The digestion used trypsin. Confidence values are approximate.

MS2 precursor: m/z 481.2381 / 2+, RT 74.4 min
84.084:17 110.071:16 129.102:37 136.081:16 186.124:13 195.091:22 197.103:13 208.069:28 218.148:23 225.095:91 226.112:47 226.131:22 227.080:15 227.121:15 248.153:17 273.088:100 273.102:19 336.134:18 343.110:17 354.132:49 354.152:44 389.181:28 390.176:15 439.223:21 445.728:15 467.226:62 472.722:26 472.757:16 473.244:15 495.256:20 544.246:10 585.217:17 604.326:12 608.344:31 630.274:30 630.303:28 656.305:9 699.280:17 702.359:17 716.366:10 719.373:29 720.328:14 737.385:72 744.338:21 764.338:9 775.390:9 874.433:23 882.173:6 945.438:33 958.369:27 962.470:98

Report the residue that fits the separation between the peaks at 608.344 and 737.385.
The gap amounts to 129.041; the matching residue is glutamate (E) at residue mass 129.043.

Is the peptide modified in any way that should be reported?
No, none to report.

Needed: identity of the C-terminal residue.
Alanine, A.

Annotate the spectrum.
110.071 Imm-H; 197.103 a2; 218.148 y2; 225.095 b2; 336.134 b3-H2O; 467.226 b4; 472.722 prec-NH3++; 495.256 y4; 608.344 y5; 719.373 y6-H2O; 737.385 y6; 744.338 b6; 874.433 y7

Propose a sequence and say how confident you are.
SHEIYNKA 0.99

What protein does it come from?
Biopolymer transport protein (exbB-3, A0A1V3BNF8, Helicobacter pylori), residues 143 to 150 (not unique: other genes encoding it, 2).